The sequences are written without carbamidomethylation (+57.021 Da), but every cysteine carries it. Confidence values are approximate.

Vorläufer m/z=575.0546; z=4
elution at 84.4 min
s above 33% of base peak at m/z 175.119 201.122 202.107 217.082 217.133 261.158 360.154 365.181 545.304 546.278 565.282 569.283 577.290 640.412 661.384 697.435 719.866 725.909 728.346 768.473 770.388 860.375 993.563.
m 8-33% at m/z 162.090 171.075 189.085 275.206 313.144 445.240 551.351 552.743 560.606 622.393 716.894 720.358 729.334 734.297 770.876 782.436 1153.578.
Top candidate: TDLEM(ox)QIESLKEELAYLKK
Confidence: strong
Mods: oxidation on M5; Calculated monoisotopic mass: 2296.1872 Da; Source protein: Keratin, type I cytoskeletal 19 (Krt19, P19001); Organism: Mus musculus; Measured neutral mass: 2296.189 Da; Order not fixed by the main ion series: T1-D2, L3-Q6, S9-K11, E12-L14, Y16-L17
Identified fragments: 189.085 [a2] | 217.082 [b2] | 275.206 [y2] | 551.351 [y4] | 622.393 [y5] | 661.384 [y11^2] | 716.894 [y12-H2O^2] | 725.909 [y12^2] | 734.297 [b6] | 782.436 [y13^2] | 993.563 [y8]

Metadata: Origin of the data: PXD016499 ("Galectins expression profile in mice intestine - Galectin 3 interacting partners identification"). The sample comes from Mus musculus. Jejunum enterocyte lysates (Triton X-100/NP40); lactose-agarose pull-down with on-bead trypsin/LysC digestion, or Gal3-His Ni-NTA pull-down, SDS-PAGE band, in-gel digestion, StageTip desalting; nanoLC-MS/MS on Q Exactive HF-X or Orbitrap Fusion. Sample details: strain: C57BL/6; material: jejunum enterocytes. The peptides result from digestion with trypsin. The data were collected using HCD fragmentation.